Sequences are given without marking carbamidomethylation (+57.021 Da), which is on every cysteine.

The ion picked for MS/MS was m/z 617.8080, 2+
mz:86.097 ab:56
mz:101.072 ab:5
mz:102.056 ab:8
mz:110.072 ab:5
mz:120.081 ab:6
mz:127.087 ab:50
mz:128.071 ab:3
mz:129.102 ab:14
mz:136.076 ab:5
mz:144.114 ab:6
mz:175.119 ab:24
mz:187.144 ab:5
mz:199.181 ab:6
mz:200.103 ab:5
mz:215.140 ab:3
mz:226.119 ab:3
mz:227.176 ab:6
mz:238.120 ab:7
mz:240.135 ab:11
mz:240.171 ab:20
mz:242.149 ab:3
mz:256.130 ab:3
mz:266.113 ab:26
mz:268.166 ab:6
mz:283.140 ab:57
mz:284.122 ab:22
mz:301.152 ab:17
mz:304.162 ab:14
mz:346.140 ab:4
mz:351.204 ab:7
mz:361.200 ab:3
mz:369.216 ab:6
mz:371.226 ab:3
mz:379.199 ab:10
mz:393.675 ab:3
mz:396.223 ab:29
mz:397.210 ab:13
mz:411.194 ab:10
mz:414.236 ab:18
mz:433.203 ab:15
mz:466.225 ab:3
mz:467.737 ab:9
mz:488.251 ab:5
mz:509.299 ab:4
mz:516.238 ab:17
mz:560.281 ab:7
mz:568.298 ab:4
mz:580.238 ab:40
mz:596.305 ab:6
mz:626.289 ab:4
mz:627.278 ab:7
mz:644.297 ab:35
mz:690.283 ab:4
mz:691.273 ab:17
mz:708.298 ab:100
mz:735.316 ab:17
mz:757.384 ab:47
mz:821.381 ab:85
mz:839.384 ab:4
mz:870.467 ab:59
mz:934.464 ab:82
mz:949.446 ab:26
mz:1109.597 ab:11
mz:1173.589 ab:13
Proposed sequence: EK(+43.01)LLQM(+15.99)EER, 0.90
Modified residues: carbamylation on K2 and oxidation on M6
Chemical formula: C50H87N15O19S
Residues the ladder does not order: E1-K2
Peak identities:
mz:86.097 ab:56 "Imm-L/I"
mz:101.072 ab:5 "Imm-Q"
mz:102.056 ab:8 "a1"
mz:110.072 ab:5 "unknown"
mz:120.081 ab:6 "unknown"
mz:127.087 ab:50 "unknown"
mz:128.071 ab:3 "unknown"
mz:129.102 ab:14 "unknown"
mz:136.076 ab:5 "unknown"
mz:144.114 ab:6 "unknown"
mz:175.119 ab:24 "y1"
mz:187.144 ab:5 "unknown"
mz:199.181 ab:6 "LL-CO internal"
mz:200.103 ab:5 "unknown"
mz:215.140 ab:3 "unknown"
mz:226.119 ab:3 "unknown"
mz:227.176 ab:6 "LL internal"
mz:238.120 ab:7 "unknown"
mz:240.135 ab:11 "unknown"
mz:240.171 ab:20 "unknown"
mz:242.149 ab:3 "LQ internal"
mz:256.130 ab:3 "unknown"
mz:266.113 ab:26 "unknown"
mz:268.166 ab:6 "unknown"
mz:283.140 ab:57 "b2-H2O"
mz:284.122 ab:22 "b2-NH3"
mz:301.152 ab:17 "b2"
mz:304.162 ab:14 "y2"
mz:346.140 ab:4 "y5-NH3²⁺"
mz:351.204 ab:7 "unknown"
mz:361.200 ab:3 "unknown"
mz:369.216 ab:6 "unknown"
mz:371.226 ab:3 "unknown"
mz:379.199 ab:10 "unknown"
mz:393.675 ab:3 "unknown"
mz:396.223 ab:29 "b3-H2O"
mz:397.210 ab:13 "b3-NH3"
mz:411.194 ab:10 "y6²⁺"
mz:414.236 ab:18 "b3"
mz:433.203 ab:15 "y3"
mz:466.225 ab:3 "unknown"
mz:467.737 ab:9 "y7²⁺"
mz:488.251 ab:5 "unknown"
mz:509.299 ab:4 "unknown"
mz:516.238 ab:17 "y4-CH4SO"
mz:560.281 ab:7 "unknown"
mz:568.298 ab:4 "unknown"
mz:580.238 ab:40 "y4"
mz:596.305 ab:6 "unknown"
mz:626.289 ab:4 "unknown"
mz:627.278 ab:7 "unknown"
mz:644.297 ab:35 "y5-CH4SO"
mz:690.283 ab:4 "y5-H2O"
mz:691.273 ab:17 "y5-NH3"
mz:708.298 ab:100 "y5"
mz:735.316 ab:17 "unknown"
mz:757.384 ab:47 "y6-CH4SO"
mz:821.381 ab:85 "y6"
mz:839.384 ab:4 "unknown"
mz:870.467 ab:59 "y7-CH4SO"
mz:934.464 ab:82 "y7"
mz:949.446 ab:26 "unknown"
mz:1109.597 ab:11 "unknown"
mz:1173.589 ab:13 "unknown"

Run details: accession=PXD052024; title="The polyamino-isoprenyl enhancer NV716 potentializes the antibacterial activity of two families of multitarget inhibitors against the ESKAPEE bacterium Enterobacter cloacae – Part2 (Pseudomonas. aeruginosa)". Sampled organism(s): Pseudomonas aeruginosa BWHPSA046. Sample conditions: strain: PAO1; material: total cell lysate; extract: streptavidin enrichment of desthiobiotin-clicked proteins. The digest was prepared with trypsin. Mass spectrometer: Q Exactive Plus. Fragment m/z values are singly charged equivalents where a charge could be assigned, and as recorded otherwise.